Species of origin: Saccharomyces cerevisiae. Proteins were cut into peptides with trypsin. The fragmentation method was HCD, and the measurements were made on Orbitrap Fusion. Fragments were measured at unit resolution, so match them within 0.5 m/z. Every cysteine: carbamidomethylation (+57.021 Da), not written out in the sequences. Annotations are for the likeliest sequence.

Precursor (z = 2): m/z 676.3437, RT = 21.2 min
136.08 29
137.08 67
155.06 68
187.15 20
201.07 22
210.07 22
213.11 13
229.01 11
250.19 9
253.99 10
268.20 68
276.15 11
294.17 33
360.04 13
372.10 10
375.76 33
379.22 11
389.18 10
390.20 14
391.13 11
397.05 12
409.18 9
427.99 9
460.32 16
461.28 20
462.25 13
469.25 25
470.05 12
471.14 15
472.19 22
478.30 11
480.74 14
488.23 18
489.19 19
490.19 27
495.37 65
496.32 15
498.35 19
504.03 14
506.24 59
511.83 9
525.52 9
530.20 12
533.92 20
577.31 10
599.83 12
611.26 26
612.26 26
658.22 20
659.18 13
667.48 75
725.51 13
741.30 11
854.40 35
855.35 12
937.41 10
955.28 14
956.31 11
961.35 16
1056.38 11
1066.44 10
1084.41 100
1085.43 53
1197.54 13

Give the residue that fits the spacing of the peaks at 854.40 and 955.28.
Between the peaks lies a gap of 100.88, matching threonine (T), for which the residue mass is 101.05.

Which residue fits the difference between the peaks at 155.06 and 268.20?
Here the gap is 113.14, a match for leucine or isoleucine (L/I) with its residue mass of 113.08.

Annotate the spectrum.
137.08  y1-H2O
155.06  y1
250.19  y2-H2O
253.99  b2
268.20  y2
379.22  y3-H2O
478.30  b4-H2O or b8++
498.35  y4
611.26  b5
667.48  p-H2O++
741.30  y6
854.40  b7
855.35  b7 isotope
937.41  b8-H2O
955.28  b8
1066.44  b9-H2O
1084.41  b9
1085.43  b9 isotope
1197.54  b10

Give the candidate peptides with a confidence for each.
R[Label:13C(6)15N(4)]SLEDNETEIK[Label:13C(6)15N(2)] (99%)